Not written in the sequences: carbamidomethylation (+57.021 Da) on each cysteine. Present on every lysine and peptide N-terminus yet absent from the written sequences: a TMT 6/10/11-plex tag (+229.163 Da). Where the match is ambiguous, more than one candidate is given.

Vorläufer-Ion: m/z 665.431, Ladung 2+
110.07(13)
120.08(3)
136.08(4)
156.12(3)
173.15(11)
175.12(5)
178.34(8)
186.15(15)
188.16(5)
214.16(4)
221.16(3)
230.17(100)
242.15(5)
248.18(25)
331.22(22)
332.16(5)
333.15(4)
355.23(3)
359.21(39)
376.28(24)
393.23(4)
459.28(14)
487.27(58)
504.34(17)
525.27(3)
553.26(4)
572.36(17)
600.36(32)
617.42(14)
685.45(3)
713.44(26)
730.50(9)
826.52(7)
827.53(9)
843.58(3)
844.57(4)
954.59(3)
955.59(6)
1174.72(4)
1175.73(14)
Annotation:
230.17 cleaved tag
487.27 b2
359.21 b1
600.36 b3
713.44 b4
376.28 y1
331.22 a1
572.36 a3
504.34 y2
459.28 a2
617.42 y3
730.50 y4
826.52 b5
242.15 int. QI
214.16 int. QI-28
843.58 y5
685.45 a4
355.23 int. QIL
954.59 b6
Rank 1: EQILLQK
Confidence: firm, 99%
Modifications: only the fixed ones | Formula: C55[13C]8H110N12[15N]2O16 | Calculated monoisotopic mass: 1328.8433 Da | Share of listed intensity explained: 73% | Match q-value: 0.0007 | Precursor neutral mass: 1328.847 Da

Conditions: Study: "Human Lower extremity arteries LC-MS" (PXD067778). Taxon: Homo sapiens. Experimental condition: material: lower extremity artery. Enzymatic digestion was performed using trypsin. Peptides were fragmented with HCD and the spectra were recorded on TripleTOF 5600.